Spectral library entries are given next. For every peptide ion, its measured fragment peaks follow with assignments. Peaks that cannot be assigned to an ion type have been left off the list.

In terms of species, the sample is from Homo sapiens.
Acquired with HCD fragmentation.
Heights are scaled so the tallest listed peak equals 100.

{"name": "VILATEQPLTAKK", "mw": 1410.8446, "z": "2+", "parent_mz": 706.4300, "mz_array": [129.103, 130.086, 147.113, 157.133, 173.092, 185.130, 185.165, 199.180, 200.140, 213.088, 213.160, 227.175, 230.114, 231.098, 240.098, 258.108, 268.166, 275.209, 286.176, 294.182, 312.191, 326.244, 346.245, 359.157, 383.229, 397.282, 447.294, 508.296, 511.325, 543.812, 591.349, 600.354, 639.425, 657.430, 767.479, 768.463, 785.490, 896.517, 914.531, 1015.578, 1068.607, 1086.616, 1181.692, 1199.701], "intensity_array": [17, 5, 7, 7, 5, 8, 100, 6, 5, 6, 92, 8, 12, 6, 10, 12, 10, 8, 6, 5, 6, 25, 10, 9, 8, 6, 17, 7, 17, 7, 9, 16, 5, 73, 8, 29, 12, 5, 25, 55, 10, 56, 9, 46], "assignment": ["y1-H2O", "y1-NH3", "y1", "internal LA-CO", "internal AT", "internal LA", "a2", "internal IL-CO", "internal AK", "internal TE-H2O", "b2", "internal IL", "internal EQ-CO", "internal TE", "internal EQ-H2O", "internal EQ", "internal LAT-H2O", "y2", "internal LAT", "internal PLT-H2O", "internal PLT", "b3", "y3", "internal TEQ", "internal PLTA", "b4", "y4", "y9++", "internal PLTAK", "y10++", "y11-H2O++", "y11++", "y6-H2O", "y6", "y7-H2O", "y7-NH3", "y7", "y8-H2O", "y8", "y9", "y10-H2O", "y10", "y11-H2O", "y11"]}
Assignment confidence: 99%

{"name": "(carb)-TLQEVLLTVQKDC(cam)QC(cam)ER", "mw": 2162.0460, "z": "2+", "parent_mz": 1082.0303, "mz_array": [175.119, 215.140, 240.134, 242.150, 258.108, 258.145, 339.167, 357.178, 369.178, 371.192, 386.203, 464.193, 470.261, 498.220, 515.246, 597.288, 614.314, 718.837, 727.399, 752.281, 867.310, 995.405, 1106.437, 1123.460, 1222.530, 1306.551, 1323.577, 1418.658, 1436.663, 1549.745, 1648.819, 1777.854], "intensity_array": [19, 8, 32, 24, 43, 12, 7, 18, 7, 29, 38, 10, 9, 14, 100, 14, 54, 7, 12, 43, 21, 26, 12, 38, 41, 8, 82, 13, 66, 65, 25, 18], "assignment": ["y1", "internal LT", "b2-H2O", "internal LQ", "internal QE", "b2", "internal QEV-H2O", "internal QEV", "b3-NH3", "internal LQE", "b3", "y3", "internal LQEV", "b4-NH3", "b4", "b5-NH3", "b5", "y11++", "b6", "y5", "y6", "y7", "y8-NH3", "y8", "y9", "y10-NH3", "y10", "y11-H2O", "y11", "y12", "y13", "y14"]}
Assignment confidence: 99%